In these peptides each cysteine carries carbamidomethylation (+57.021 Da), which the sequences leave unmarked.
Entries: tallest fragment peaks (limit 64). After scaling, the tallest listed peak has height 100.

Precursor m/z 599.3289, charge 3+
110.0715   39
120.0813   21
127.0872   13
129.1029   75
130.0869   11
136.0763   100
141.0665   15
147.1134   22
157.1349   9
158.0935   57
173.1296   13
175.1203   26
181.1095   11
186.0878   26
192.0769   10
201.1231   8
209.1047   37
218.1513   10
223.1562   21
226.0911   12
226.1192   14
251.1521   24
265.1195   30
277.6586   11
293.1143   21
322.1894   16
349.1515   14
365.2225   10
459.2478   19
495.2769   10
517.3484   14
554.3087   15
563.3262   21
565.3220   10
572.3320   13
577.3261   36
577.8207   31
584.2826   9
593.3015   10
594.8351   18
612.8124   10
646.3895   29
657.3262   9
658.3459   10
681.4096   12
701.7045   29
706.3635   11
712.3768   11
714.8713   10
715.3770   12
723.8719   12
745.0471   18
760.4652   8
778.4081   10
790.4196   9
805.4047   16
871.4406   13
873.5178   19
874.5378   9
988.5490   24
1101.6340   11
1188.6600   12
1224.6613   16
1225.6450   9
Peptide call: AHIHIPSDMINHVLAK (confident, 99%)
PTMs: none | Formula: C80H130N24O21S | Calculated mass: 1794.9563 Da | Error: +4.8 ppm | Bonds covered: 8 of 15 | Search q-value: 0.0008 | From protein: Nebulin isoform X1 (NEB, A0ABM5F1Q5) | Location: 5024-5039 | Taxon: Pogona vitticeps | Residues whose order the peaks leave open: A1-H2, P6-D8, M9-I10, N11-L14
Assignments: 147.1134 (y1), 218.1513 (y2), 681.4096 (y6), 1224.6613 (y11), 209.1047 (b2), 322.1894 (b3), 459.2478 (b4), 572.3320 (b5), 871.4406 (b8), 129.1029 (y1-H2O), 130.0869 (y1-NH3), 201.1231 (y2-NH3), 181.1095 (a2), 110.0715 (imm. H)
Looks chimeric with: NAYEESLDNLETIKR (3+, m/z 598.97): 175.1203 (y1), 186.0878 (b2), 349.1515 (b3), 517.3484 (y4), 646.3895 (y5), 873.5178 (y7), 988.5490 (y8), 1101.6340 (y9), 1188.6600 (y10)

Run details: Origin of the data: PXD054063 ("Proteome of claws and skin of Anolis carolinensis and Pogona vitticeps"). Species listed for the study: Anolis carolinensis and Pogona vitticeps. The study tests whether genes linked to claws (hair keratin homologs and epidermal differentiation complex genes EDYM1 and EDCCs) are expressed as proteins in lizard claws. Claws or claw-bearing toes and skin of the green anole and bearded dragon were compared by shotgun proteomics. Experimental condition: material: back skin. Peptides were generated by digestion with trypsin. The instrument was Orbitrap Exploris 480, and the fragmentation method was HCD.